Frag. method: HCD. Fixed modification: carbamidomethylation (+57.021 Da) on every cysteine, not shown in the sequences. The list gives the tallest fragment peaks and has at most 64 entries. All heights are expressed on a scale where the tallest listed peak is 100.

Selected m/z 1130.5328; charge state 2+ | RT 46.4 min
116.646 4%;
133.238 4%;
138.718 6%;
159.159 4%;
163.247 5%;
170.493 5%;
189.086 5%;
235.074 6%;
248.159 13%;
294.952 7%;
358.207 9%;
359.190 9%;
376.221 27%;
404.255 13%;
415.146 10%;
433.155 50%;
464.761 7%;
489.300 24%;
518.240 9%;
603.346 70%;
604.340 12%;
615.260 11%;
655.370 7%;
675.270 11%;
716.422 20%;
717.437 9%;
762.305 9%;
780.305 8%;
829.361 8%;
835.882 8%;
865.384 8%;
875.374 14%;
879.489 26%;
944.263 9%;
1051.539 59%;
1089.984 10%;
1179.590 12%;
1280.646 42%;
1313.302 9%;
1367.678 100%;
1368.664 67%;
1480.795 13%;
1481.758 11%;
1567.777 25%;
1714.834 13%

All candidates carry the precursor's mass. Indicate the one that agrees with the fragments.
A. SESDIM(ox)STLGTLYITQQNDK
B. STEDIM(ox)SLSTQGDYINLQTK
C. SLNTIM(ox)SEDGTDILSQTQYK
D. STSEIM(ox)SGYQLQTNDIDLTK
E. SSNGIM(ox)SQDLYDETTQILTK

Answer: B (STEDIM(ox)SLSTQGDYINLQTK). In terms of matched b and y ions, the counts are 1 for A, 15 for B, 1 for C, 3 for D and 2 for E.

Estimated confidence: 0.99
Fragment matches: b2 = 189.09 | int(M(ox)S) = 235.07 | y2 = 248.16 | y3-H2O = 358.21 | y3-NH3 = 359.19 | y3 = 376.22 | b4-H2O = 415.15 | b4 = 433.16 | y4 = 489.30 | y5 = 603.35 | b6-H2O = 675.27 | y6 = 716.42 | b7-H2O = 762.31 | b7 = 780.31 | b8-H2O = 875.37 | y7 = 879.49 | y9 = 1051.54 | y10 = 1179.59 | y11 = 1280.65 | y12 = 1367.68 | y14 = 1567.78 | y15 = 1714.83